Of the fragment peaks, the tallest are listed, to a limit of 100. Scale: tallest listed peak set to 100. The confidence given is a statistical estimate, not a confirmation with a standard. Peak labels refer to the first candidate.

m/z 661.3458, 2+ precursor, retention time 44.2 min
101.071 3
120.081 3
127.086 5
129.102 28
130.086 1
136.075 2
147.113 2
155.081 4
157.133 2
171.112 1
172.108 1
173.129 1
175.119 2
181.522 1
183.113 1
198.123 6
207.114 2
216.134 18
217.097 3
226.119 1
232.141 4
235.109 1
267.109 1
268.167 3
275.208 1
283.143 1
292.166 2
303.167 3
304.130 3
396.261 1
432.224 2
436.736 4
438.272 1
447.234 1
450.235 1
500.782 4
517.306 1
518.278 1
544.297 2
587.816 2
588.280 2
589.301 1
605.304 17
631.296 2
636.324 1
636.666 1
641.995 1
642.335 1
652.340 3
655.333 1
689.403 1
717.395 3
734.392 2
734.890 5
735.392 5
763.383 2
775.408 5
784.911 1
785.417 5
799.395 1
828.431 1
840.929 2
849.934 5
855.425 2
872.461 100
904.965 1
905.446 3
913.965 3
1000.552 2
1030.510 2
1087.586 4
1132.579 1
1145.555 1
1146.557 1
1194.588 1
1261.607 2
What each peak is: {"y1 +R": 175.119, "y2 +G": 232.141, "y5 +PFE": 605.304, "y7 +GI": 775.408, "y8 +P": 872.461, "y8++": 436.736, "y9 +K": 1000.552, "y9++": 500.782, "y10 +S": 1087.586, "y10++": 544.297, "y11++ +S": 587.816, "b2 +FS": 235.109, "b4 +SK": 450.235, "b7 +PGI": 717.395, "y5-NH3": 588.280, "y8-NH3": 855.425, "b2-H2O": 217.097, "b3-H2O": 304.130, "b4-H2O": 432.224, "a2": 207.114, "precursor-H2O++": 652.340, "internal PG-CO": 127.086, "internal PG": 155.081, "internal GI": 171.112, "internal SK-H2O": 198.123, "internal SK": 216.134, "internal PGI": 268.167, "internal SSK": 303.167, "internal KPGI": 396.261, "Imm-F": 120.081}
Best hit: FSSKPGIPFEGR
Conf.: 90%
Elemental formula: C61H92N16O17; Bond coverage: 8 of 11; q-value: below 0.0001; Protein match: Rhoptry neck protein RON3 (RON3, S8EX30); Protein positions: 840-851; Organism: Toxoplasma gondii; Precursor neutral mass: 1320.677 Da; Order taken from the database: G6-I7, P8-E10

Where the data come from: The material is from Toxoplasma gondii ME49. Digest: trypsin. Instrument of acquisition: Orbitrap Eclipse.